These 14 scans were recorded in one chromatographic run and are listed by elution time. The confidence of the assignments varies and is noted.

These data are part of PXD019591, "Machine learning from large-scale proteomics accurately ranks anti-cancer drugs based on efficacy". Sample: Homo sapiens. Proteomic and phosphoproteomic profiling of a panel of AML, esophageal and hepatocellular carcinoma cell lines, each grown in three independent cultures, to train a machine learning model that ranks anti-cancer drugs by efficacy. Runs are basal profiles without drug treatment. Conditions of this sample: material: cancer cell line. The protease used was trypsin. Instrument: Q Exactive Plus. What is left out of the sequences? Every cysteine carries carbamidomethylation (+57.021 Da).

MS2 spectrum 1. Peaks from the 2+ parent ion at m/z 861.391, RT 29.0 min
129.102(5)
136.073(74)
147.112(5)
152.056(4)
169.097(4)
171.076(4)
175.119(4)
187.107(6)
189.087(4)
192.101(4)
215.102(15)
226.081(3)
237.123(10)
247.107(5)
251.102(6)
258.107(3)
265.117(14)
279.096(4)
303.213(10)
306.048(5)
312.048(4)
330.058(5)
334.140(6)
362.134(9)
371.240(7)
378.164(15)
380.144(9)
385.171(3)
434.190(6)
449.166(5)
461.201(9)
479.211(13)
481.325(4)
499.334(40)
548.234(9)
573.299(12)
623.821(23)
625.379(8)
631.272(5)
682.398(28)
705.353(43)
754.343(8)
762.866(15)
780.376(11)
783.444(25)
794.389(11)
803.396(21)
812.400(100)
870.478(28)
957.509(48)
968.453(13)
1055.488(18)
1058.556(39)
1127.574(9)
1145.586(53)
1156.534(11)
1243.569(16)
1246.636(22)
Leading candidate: VDYTSTSSTGGS[Phospho]PVRK
How sure: very high, 99%
Also possible: none
Mods: phosphorylation on S12 | Theoretical neutral mass: 1720.7669 Da | Bond coverage: 10 of 15 | Protein: E3 ubiquitin-protein ligase RBBP6 (RBBP6, Q7Z6E9) | Protein's organism: Homo sapiens | Observed mass: 1720.767 Da | Residues the ladder does not order: V1-D2, S8-T9, G10-S12, P13-V14
Fragment annotation:
- y1-18, 129.102
- imm(Y), 136.073
- y1, 147.112
- internal TS-18, 171.076
- a2, 187.107
- internal TS, 189.087
- b2, 215.102
- internal YT-28, 237.123
- internal YT-18, 247.107
- internal DY-28, 251.102
- internal YT, 265.117
- internal DY, 279.096
- y2, 303.213
- internal DYT-18, 362.134
- b3, 378.164
- internal DYT, 380.144
- b4-18, 461.201
- b4, 479.211
- y4-18, 481.325
- y4, 499.334
- b5-18, 548.234
- y12-98^2, 573.299
- y13-98^2, 623.821
- y6-98, 625.379
- y7-98, 682.398
- y14^2, 754.343
- y15-98^2, 762.866
- y7, 780.376
- y8-98, 783.444
- parent-98^2, 812.400
- y9-98, 870.478
- y10-98, 957.509
- y9, 968.453
- y10, 1055.488
- y11-98, 1058.556
- y12-98, 1145.586
- y11, 1156.534
- y12, 1243.569
- y13-98, 1246.636

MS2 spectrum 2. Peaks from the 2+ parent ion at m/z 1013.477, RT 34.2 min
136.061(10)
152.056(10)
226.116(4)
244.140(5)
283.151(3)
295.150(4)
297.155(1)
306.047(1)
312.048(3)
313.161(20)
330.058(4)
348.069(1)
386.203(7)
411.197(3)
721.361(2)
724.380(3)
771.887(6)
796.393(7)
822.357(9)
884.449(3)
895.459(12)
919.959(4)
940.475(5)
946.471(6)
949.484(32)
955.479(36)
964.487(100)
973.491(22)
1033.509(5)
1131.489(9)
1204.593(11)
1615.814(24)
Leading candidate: RSS[Phospho]PSARPPDVPGQQPQAA
How sure: high, 90%
Also possible: none
Mods: phosphorylation on S3 | Theoretical neutral mass: 2024.9429 Da | Bond coverage: 6 of 18 | Protein: E3 ubiquitin-protein ligase ZFP91 (ZFP91, Q96JP5) | Protein's organism: Homo sapiens | Observed mass: 2024.939 Da | Residues the ladder does not order: R1-S2, P4-R7, P8-D10, P12-Q15, P16-A19
Fragment annotation:
- internal QP, 226.116
- b2, 244.140
- internal PQA, 297.155
- b3-98, 313.161
- y4, 386.203
- internal PGQQ, 411.197
- b7-98, 724.380
- b15-98^2, 771.887
- y8, 796.393
- b7, 822.357
- b17-98^2, 884.449
- y9, 895.459
- b18-98^2, 919.959
- parent-98^2, 964.487
- b10-98, 1033.509
- b10, 1131.489
- y12, 1204.593
- y16, 1615.814

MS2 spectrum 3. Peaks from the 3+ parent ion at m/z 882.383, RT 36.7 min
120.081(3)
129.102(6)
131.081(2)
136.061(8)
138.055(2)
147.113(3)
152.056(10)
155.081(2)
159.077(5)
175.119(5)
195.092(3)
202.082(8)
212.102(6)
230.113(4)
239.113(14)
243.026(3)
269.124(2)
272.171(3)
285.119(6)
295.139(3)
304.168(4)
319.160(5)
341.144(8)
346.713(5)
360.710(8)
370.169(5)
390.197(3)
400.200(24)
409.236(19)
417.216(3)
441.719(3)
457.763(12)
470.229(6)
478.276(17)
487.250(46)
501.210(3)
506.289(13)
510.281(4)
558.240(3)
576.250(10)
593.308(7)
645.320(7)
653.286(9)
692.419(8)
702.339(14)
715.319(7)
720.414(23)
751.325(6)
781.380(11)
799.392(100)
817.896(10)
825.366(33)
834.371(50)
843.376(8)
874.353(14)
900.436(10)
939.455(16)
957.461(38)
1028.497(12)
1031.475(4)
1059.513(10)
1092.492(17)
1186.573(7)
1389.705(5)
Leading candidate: SNTFS[Phospho]PSKAEGDSAGTAGTPGGTPAGDK
How sure: moderate, 65%
Also possible: SNT[Phospho]FSPSKAEGDSAGTAGTPGGTPAGDK [very low, 10%]; something unlisted [very low, 25%]
Observed mass: 2644.127 Da
Fragment annotation (top candidate):
- imm(F), 120.081
- y1-18, 129.102
- internal SA-28, 131.081
- y1, 147.113
- internal PG, 155.081
- internal SA, 159.077
- b2, 202.082
- internal PGG, 212.102
- internal AGT, 230.113
- b3-18, 285.119
- y3, 319.160
- internal PAGD, 341.144
- y4, 390.197
- y9^2, 400.200
- y10-18^2, 441.719
- y5, 487.250
- y7, 645.320
- y8, 702.339
- y9-18, 781.380
- y9, 799.392
- y10, 900.436
- y11-18, 939.455
- y11, 957.461
- y12, 1028.497
- b10-98, 1031.475
- y14, 1186.573

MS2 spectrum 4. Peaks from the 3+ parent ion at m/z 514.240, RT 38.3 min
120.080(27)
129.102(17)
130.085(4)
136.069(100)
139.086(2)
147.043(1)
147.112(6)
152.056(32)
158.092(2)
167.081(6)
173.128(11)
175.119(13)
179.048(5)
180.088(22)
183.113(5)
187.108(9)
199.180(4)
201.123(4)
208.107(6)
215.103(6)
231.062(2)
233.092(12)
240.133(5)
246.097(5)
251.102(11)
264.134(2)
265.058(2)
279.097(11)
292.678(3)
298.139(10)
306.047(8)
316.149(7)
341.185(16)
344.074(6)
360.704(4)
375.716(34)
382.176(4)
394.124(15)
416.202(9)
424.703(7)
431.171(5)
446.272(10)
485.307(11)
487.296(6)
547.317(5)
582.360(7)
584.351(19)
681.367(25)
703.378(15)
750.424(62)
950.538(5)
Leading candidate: YDDVTVPS[Phospho]PPSKR
How sure: very high, 99%
Also possible: none
Mods: phosphorylation on S8 | Theoretical neutral mass: 1539.6970 Da | Bond coverage: 6 of 12 | Protein: RNA N(6)-adenosine-methyltransferase METTL16 (METTL16, Q86W50) | Protein's organism: Homo sapiens | Observed mass: 1539.698 Da | Residues the ladder does not order: Y1-D2, V4-V6, P7-S8, P10-K12
Fragment annotation:
- y1-17, 158.092
- y1, 175.119
- a2, 251.102
- b2, 279.097
- y5^2, 292.678
- internal DVT-18, 298.139
- internal DVT, 316.149
- y7-98^2, 375.716
- b3, 394.124
- y7^2, 424.703
- y4, 487.296
- y5, 584.351
- y7-98, 750.424
- y9-98, 950.538

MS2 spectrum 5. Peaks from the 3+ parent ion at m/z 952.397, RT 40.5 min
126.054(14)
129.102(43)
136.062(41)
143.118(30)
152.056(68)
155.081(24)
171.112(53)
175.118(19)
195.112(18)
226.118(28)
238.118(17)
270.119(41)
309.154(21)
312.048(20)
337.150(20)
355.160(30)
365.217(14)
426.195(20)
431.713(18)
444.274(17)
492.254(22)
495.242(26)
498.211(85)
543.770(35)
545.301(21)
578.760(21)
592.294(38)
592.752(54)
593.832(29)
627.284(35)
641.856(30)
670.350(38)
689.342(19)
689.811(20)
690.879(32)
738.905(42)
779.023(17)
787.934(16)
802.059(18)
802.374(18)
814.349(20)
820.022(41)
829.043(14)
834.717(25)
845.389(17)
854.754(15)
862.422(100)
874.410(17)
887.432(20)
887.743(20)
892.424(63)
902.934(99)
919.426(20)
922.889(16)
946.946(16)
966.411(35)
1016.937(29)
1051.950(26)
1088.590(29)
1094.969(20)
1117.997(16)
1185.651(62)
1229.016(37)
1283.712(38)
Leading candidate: VAEPGAEATSSTGEESGS[Phospho]EHPPAVPMHN
How sure: very low, 35%
Also possible: VAEPGAEATSSTGEES[Phospho]GSEHPPAVPMHN [very low, 25%]; VAEPGAEATSS[Phospho]TGEESGSEHPPAVPMHN [very low, 15%]; VAEPGAEATSST[Phospho]GEESGSEHPPAVPMHN [very low, 5%]; something unlisted [very low, 20%]
Protein: Ribosomal RNA processing protein 1 homolog B (RRP1B, Q14684) | Protein's organism: Homo sapiens | Observed mass: 2854.169 Da
Fragment annotation (top candidate):
- a2, 143.118
- b2, 171.112
- internal PGA, 226.118
- y2, 270.119
- internal AEPG, 355.160
- internal PPAV, 365.217
- internal PGAEA, 426.195
- y8^2, 431.713
- y4, 498.211
- y8-17, 845.389
- y8, 862.422
- y18-98^2, 922.889
- y19-98^2, 966.411
- y20-98^2, 1016.937

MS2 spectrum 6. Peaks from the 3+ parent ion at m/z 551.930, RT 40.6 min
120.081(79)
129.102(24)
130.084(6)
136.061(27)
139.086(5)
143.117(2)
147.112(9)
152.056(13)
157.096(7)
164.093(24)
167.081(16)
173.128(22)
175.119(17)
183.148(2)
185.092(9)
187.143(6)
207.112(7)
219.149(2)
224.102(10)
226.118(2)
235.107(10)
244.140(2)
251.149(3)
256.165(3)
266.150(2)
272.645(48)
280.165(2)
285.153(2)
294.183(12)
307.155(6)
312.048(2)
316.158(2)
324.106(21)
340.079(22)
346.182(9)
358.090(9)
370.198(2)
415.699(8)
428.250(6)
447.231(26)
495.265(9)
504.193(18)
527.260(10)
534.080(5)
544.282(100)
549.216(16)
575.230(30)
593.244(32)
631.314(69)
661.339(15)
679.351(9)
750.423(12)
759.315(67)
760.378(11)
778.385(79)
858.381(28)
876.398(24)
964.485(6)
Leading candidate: RS[Phospho]PTAPSVFSPTGNR
How sure: high, 95%
Also possible: none
Mods: phosphorylation on S2 | Theoretical neutral mass: 1652.7672 Da | Bond coverage: 9 of 14 | Protein: Negative elongation factor A (NELFA, Q9H3P2) | Protein's organism: Homo sapiens | Observed mass: 1652.768 Da | Residues the ladder does not order: R1-S2, P3-A5, S7-V8, G13-N14
Fragment annotation:
- imm(F), 120.081
- internal PS-28, 157.096
- internal PS-18, 167.081
- y1, 175.119
- internal PS, 185.092
- internal FS-28, 207.112
- internal FS, 235.107
- y5^2, 272.645
- y6-18^2, 307.155
- y6^2, 316.158
- b2, 324.106
- y3, 346.182
- y4, 447.231
- b5-98, 495.265
- b4-18, 504.193
- y5-17, 527.260
- y5, 544.282
- b5-18, 575.230
- b5, 593.244
- y6, 631.314
- b7-98, 679.351
- b7-18, 759.315
- y7-18, 760.378
- y7, 778.385
- b8-18, 858.381
- b8, 876.398
- y9, 964.485

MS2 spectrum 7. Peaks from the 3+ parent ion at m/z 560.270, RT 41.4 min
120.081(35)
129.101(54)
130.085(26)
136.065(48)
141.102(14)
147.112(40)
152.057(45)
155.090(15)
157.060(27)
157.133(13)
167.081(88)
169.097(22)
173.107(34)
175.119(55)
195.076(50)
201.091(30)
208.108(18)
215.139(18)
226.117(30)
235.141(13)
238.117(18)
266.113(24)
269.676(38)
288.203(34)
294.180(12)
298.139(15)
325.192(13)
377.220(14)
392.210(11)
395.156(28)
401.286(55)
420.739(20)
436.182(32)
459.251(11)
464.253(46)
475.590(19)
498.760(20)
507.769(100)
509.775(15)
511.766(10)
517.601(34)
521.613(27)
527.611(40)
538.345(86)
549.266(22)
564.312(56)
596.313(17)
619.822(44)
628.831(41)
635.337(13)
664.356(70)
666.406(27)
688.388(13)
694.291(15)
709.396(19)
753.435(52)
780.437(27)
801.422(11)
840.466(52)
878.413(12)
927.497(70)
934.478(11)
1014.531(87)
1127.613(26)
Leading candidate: SS[Phospho]PAELSSSSQHLLR
How sure: low, 60%
Also possible: S[Phospho]SPAELSSSSQHLLR [very low, 30%]
Protein: GRB2-associated-binding protein 2 (GAB2, Q9UQC2) | Protein's organism: Homo sapiens | Observed mass: 1677.788 Da
Fragment annotation (top candidate):
- internal PA-28, 141.102
- b2-98, 157.060
- internal PA, 169.097
- y1, 175.119
- y4^2, 269.676
- y2, 288.203
- internal PAE, 298.139
- y5-17^2, 325.192
- y6^2, 377.220
- y3, 401.286
- y7^2, 420.739
- y8^2, 464.253
- y13^3, 475.590
- y9-18^2, 498.760
- y9^2, 507.769
- y4, 538.345
- y10^2, 564.312
- y11-18^2, 619.822
- y11^2, 628.831
- y12^2, 664.356
- y5, 666.406
- y6, 753.435
- y7, 840.466
- y8, 927.497
- y9, 1014.531
- y10, 1127.613

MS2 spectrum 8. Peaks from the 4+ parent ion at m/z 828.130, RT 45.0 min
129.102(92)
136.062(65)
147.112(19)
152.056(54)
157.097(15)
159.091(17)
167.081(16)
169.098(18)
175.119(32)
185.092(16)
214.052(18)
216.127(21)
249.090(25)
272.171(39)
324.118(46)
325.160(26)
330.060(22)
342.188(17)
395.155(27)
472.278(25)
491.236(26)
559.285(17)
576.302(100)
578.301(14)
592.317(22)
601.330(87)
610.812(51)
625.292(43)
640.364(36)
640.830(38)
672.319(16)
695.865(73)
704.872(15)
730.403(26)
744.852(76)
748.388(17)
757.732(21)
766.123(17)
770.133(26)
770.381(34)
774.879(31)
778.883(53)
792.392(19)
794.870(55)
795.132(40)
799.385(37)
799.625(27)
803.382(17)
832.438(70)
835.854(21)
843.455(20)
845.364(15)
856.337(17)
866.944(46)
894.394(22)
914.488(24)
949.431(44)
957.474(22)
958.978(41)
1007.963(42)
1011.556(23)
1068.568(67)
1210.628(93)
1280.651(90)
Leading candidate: QGRPS[Phospho]PTS[Phospho]PVKPSS[Phospho]PASKPDGPAELPLTDR
How sure: low, 60%
Also possible: QGRPSPT[Phospho]S[Phospho]PVKPSS[Phospho]PASKPDGPAELPLTDR [very low, 10%]; QGRPS[Phospho]PT[Phospho]SPVKPSS[Phospho]PASKPDGPAELPLTDR [very low, 5%]; something unlisted [very low, 25%]
Observed mass: 3308.491 Da
Fragment annotation (top candidate):
- y1, 175.119
- b3-17, 325.160
- b3, 342.188
- y5, 601.330
- y12^2, 640.830
- y19^3, 672.319
- y13-18^2, 695.865
- y13^2, 704.872
- y14^2, 748.388
- y16^2, 832.438
- y7, 843.455
- y17-98^2, 866.944
- y8, 914.488
- y19-98^2, 958.978
- y19^2, 1007.963
- y9, 1011.556
- y10, 1068.568
- y12, 1280.651

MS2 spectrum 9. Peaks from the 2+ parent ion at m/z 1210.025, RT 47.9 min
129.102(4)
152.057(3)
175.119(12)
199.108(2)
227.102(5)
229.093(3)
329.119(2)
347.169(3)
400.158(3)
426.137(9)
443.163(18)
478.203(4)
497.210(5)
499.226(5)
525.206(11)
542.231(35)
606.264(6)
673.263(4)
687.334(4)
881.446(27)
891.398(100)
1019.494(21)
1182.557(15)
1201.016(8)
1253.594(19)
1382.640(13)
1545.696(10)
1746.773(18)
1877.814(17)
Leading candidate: [Carbamyl]-GNNNVMSNYEAYKPSTGAMGDR
How sure: high, 85%
Also possible: something unlisted [very low, 15%]
Mods: carbamylation on the N-terminus | Theoretical neutral mass: 2418.0329 Da | Bond coverage: 14 of 21 | Protein: ATP-dependent RNA helicase DDX42 (DDX42, Q86XP3) | Protein's organism: Homo sapiens | Observed mass: 2418.035 Da | Residues the ladder does not order: G1-N3, S7-N8, P14-T16, G17-A18, G20-D21
Fragment annotation:
- y1, 175.119
- internal NN, 229.093
- b3, 329.119
- y3, 347.169
- b4-17, 426.137
- b4, 443.163
- y4, 478.203
- b5-17, 525.206
- b5, 542.231
- y6, 606.264
- y9, 891.398
- y10, 1019.494
- y11, 1182.557
- parent-18^2, 1201.016
- y12, 1253.594
- y13, 1382.640
- y14, 1545.696
- y16, 1746.773
- y17, 1877.814

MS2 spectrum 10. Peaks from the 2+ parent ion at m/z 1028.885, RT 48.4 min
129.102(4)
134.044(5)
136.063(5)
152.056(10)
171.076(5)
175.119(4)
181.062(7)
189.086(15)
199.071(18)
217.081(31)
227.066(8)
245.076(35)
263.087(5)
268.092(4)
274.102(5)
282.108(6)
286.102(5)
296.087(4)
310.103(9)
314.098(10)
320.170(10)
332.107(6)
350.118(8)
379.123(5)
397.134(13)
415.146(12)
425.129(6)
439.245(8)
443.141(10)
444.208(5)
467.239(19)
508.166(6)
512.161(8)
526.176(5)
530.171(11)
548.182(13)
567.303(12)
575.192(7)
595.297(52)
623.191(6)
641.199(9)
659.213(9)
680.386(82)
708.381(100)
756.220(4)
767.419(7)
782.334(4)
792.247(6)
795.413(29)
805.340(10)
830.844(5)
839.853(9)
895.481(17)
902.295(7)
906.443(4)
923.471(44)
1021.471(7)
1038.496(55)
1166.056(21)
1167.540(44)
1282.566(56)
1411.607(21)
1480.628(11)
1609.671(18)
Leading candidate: RYFQISQDEDES[Phospho]ESED
How sure: very high, 99%
Also possible: none
Mods: phosphorylation on S12 | Theoretical neutral mass: 2055.7583 Da | Bond coverage: 13 of 15 | Protein: Ribosomal protein eL22-like (RPL22L1, Q6P5R6) | Protein's organism: Homo sapiens | Observed mass: 2055.755 Da | Residues the ladder does not order: R1-Y2, S12-E13
Fragment annotation:
- y1, 134.044
- internal ES-28, 189.086
- internal ES-18, 199.071
- internal ES, 217.081
- y2-18, 245.076
- y2, 263.087
- b2, 320.170
- y3-18, 332.107
- y3, 350.118
- a3, 439.245
- internal ISQD, 444.208
- b3, 467.239
- y5-98, 548.182
- a4, 567.303
- b4, 595.297
- a5, 680.386
- b5, 708.381
- a6, 767.419
- y7-98, 792.247
- b6, 795.413
- b13-98^2, 805.340
- a7, 895.481
- b7-17, 906.443
- b7, 923.471
- b8-17, 1021.471
- b8, 1038.496
- b9, 1167.540
- b10, 1282.566
- b11, 1411.607
- b12-98, 1480.628
- b13-98, 1609.671

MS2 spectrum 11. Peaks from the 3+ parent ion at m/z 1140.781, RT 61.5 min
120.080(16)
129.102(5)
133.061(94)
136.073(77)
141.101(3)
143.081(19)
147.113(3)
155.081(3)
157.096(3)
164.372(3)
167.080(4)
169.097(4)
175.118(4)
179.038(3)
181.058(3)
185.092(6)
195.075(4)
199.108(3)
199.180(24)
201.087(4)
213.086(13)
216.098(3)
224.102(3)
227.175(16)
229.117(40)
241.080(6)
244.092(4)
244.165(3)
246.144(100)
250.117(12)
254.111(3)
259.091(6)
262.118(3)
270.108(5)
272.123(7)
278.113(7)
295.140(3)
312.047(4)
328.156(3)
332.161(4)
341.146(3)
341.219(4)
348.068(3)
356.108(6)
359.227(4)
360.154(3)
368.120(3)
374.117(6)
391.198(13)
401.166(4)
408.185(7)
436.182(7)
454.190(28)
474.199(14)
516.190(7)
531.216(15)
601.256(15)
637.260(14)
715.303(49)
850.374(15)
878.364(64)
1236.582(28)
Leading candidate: AAEEDETQNQHDDSSSDSGT[Phospho]PSGPDFNYILN
How sure: very low, 25%
Also possible: AAEEDETQNQHDDSSSDS[Phospho]GTPSGPDFNYILN [very low, 15%]; AAEEDETQNQHDDSSS[Phospho]DSGTPSGPDFNYILN [very low, 10%]; AAEEDETQNQHDDS[Phospho]SSDSGTPSGPDFNYILN [very low, 10%]; something unlisted [low, 40%]
Observed mass: 3419.321 Da
Fragment annotation (top candidate):
- imm(F), 120.080
- y1, 133.061
- imm(Y), 136.073
- b2, 143.081
- internal GP, 155.081
- internal PS-28, 157.096
- internal PS-18, 167.080
- internal PS, 185.092
- internal IL-28, 199.180
- internal AE, 201.087
- internal PD, 213.086
- internal IL, 227.175
- y2-17, 229.117
- internal EE-18, 241.080
- y2, 246.144
- internal NY-28, 250.117
- b3-18, 254.111
- internal EE, 259.091
- internal FN, 262.118
- internal GPD, 270.108
- b3, 272.123
- internal NY, 278.113
- y3-18, 341.219
- internal EED-18, 356.108
- y3, 359.227
- internal PDF, 360.154
- internal HDD, 368.120
- internal EED, 374.117
- internal NYI, 391.198
- b4, 401.166
- internal PSGPD, 454.190
- internal PDFN, 474.199
- b5, 516.190
- internal PSGPDF, 601.256
- internal PDFNY, 637.260
- y11, 1236.582

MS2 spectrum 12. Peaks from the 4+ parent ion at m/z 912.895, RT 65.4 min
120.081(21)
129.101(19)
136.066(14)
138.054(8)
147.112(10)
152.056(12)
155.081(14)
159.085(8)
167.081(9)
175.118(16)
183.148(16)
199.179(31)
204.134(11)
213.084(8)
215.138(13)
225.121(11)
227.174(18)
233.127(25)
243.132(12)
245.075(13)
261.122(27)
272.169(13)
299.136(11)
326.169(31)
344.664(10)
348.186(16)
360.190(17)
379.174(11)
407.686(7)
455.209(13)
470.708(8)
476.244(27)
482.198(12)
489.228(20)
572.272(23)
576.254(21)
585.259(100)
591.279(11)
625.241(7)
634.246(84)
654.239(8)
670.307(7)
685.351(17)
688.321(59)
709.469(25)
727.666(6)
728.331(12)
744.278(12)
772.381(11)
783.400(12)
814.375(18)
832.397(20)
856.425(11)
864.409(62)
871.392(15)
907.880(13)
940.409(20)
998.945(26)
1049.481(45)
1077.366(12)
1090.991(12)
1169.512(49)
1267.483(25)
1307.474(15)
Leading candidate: LIPLDEECSM[Oxidation]DETPYVETLEPGGSGGS[Phospho]PDGAGGSK as its M+1 isotope
How sure: high, 90%
Also possible: none
Mods: oxidation on M10 and phosphorylation on S27 | Theoretical neutral mass: 3646.5216 Da | Bond coverage: 6 of 34 | Protein: Serine/threonine-protein phosphatase 1 regulatory subunit 10 (PPP1R10, Q96QC0) | Protein's organism: Homo sapiens | Observed mass: 3647.551 Da (M+1 peak) | Residues the ladder does not order: P3-E20, P21-S27, P28-D29, G30-A31, G32-S34
Fragment annotation:
- y1-18, 129.101
- y1, 147.112
- a2, 199.179
- b2, 227.174
- internal PLD, 326.169
- y8^2, 344.664
- y4, 348.186
- internal PYV, 360.190
- y9-98^2, 379.174
- y10-98^2, 407.686
- internal PLDE, 455.209
- y6, 476.244
- internal PYVE, 489.228
- y15-98^2, 585.259
- y15-18^2, 625.241
- y15^2, 634.246
- y8-18, 670.307
- y8, 688.321
- internal PLDEEC, 744.278
- y11-98, 871.392
- y15-98, 1169.512
- y15, 1267.483

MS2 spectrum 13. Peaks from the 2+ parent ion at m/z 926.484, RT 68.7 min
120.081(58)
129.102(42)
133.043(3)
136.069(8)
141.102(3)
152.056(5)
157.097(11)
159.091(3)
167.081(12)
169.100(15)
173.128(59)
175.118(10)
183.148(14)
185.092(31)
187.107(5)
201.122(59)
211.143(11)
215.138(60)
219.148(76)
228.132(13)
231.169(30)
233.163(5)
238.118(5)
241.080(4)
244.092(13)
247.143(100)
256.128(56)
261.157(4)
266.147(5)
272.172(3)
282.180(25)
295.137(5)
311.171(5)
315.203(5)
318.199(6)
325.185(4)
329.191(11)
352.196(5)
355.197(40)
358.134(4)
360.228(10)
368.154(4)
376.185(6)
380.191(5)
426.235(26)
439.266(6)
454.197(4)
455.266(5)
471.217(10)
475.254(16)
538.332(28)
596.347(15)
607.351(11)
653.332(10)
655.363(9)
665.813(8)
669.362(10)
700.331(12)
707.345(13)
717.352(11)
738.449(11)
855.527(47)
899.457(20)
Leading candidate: VFIDQNLS[Phospho]PGKGVVSLV
How sure: very high, 99%
Also possible: none
Mods: phosphorylation on S8 | Theoretical neutral mass: 1850.9543 Da | Bond coverage: 7 of 16 | Protein: Transcription factor Dp-1 (TFDP1, Q14186) | Protein's organism: Homo sapiens | Observed mass: 1850.953 Da | Residues the ladder does not order: V1-F2, Q5-N6, L7-S8, P9-V14, L16-V17
Fragment annotation:
- imm(F), 120.081
- a2, 219.148
- y2, 231.169
- b2, 247.143
- y3, 318.199
- internal DQN, 358.134
- b3, 360.228
- internal FID, 376.185
- internal PGKGV, 439.266
- internal IDQN, 471.217
- b4, 475.254
- internal PGKGVV, 538.332
- b13-98^2, 669.362
- b6-17, 700.331
- b6, 717.352
- y9, 855.527
- b8-98, 899.457

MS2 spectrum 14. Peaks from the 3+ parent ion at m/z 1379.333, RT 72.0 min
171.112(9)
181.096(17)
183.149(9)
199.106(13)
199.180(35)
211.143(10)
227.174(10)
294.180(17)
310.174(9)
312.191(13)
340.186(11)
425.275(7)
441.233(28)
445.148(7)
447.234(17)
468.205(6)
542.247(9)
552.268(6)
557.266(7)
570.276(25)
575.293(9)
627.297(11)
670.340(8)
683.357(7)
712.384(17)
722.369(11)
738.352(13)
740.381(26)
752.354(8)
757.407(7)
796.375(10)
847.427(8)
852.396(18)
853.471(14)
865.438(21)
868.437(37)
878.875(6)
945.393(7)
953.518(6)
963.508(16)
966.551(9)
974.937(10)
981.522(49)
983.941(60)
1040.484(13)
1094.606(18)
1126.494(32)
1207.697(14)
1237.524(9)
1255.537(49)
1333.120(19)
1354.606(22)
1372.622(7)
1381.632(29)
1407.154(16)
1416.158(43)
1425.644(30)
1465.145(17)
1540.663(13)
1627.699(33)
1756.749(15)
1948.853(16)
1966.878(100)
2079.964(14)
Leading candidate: IIPTLEEGLQLPSPTATSQLPLES[Phospho]DAVECLN[Deamidated]YQHYK
How sure: high, 90%
Also possible: none
Mods: phosphorylation on S24 and deamidation on N31 | Theoretical neutral mass: 4134.9749 Da | Bond coverage: 15 of 35 | Protein: Heterogeneous nuclear ribonucleoprotein K (HNRNPK, P61978) | Protein's organism: Homo sapiens | Observed mass: 4134.977 Da | Residues the ladder does not order: P3-T4, L5-G8, P12-S24, C29-N31, Y35-K36
Fragment annotation:
- a2, 199.180
- b2, 227.174
- internal IPT-18, 294.180
- y2, 310.174
- internal IPT, 312.191
- internal PLE, 340.186
- b4, 425.275
- internal PTLE, 441.233
- y3, 447.234
- internal PTLEE, 570.276
- y4, 575.293
- internal PTLEEG, 627.297
- y5, 738.352
- b8, 853.471
- b9, 966.551
- y16-98^2, 974.937
- b10, 1094.606
- y8, 1126.494
- b11, 1207.697
- y9-18, 1237.524
- y9, 1255.537
- y10, 1354.606
- y25-98^2, 1416.158
- y11, 1425.644
- y25^2, 1465.145
- y12, 1540.663
- y16-98, 1948.853